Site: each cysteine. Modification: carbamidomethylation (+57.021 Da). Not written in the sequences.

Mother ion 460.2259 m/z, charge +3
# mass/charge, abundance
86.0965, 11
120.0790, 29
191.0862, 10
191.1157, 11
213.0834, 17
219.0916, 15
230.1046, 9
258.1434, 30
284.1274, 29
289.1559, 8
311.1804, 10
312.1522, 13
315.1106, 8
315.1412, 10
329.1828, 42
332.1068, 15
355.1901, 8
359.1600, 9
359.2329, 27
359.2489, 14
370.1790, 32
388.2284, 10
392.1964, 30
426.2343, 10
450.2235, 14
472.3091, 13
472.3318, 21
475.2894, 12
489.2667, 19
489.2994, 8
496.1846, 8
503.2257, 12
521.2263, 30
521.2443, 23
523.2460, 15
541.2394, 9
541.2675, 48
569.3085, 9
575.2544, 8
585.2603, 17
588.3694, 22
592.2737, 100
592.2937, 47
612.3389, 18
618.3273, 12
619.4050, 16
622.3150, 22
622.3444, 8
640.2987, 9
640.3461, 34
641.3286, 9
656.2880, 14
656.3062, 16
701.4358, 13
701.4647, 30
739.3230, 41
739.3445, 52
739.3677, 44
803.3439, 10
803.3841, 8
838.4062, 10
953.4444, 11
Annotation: imm(F) at 120.08, b3 at 258.14, b4 at 329.18, y6++ at 370.18, y3 at 392.20, b5 at 426.23, y4-H2O at 503.23, y4 at 521.24, b6-H2O at 523.25, b6 at 541.27, y5-NH3 at 575.25, y5 at 592.27, b7-H2O at 622.32, y6 at 739.34, y7 at 838.41, y8 at 953.44
Candidate: TGVAPDVFAENMK
Match confidence: firm, 99%
Modified residues: none
Chemical formula: C60H95N15O20S
Calculated mass: 1377.6599 Da
Error: -2.9 ppm
Bonds covered: 8 of 12
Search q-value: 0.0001
Source protein: Hydroxymethylglutaryl-CoA synthase, cytoplasmic (HMGCS1, Q01581)
Organism: Homo sapiens
Neutral mass: 1377.656 Da

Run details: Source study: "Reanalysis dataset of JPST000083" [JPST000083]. Sampled organism(s): Homo sapiens. The sample: strain: 414C2 induced pluripotent stem cell line; material: cells. Proteins were cut into peptides with trypsin. Spectrometer: TripleTOF 5600.